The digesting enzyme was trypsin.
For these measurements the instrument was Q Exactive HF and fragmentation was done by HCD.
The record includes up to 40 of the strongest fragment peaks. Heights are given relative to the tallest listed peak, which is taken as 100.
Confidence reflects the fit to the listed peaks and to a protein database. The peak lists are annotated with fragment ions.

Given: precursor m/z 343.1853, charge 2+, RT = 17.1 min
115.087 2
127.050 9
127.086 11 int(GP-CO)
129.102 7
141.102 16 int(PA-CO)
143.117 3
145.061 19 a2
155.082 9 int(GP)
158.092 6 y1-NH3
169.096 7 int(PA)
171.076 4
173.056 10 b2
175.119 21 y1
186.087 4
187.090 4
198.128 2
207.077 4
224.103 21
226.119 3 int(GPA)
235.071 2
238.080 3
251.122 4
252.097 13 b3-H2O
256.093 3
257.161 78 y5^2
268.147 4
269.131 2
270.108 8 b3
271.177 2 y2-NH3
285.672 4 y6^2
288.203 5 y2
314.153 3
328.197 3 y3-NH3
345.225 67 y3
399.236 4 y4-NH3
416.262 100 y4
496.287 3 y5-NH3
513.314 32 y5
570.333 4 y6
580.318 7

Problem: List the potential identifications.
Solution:
* DGPAGLR, probability 0.99

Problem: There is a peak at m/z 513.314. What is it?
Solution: m/z 513.314 is assigned as y5, that is, the last 5 residues (PAGLR), charge 1+.

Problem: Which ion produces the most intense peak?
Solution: m/z 416.262 is labelled y4, which refers to the last 4 residues (AGLR), charge 1+.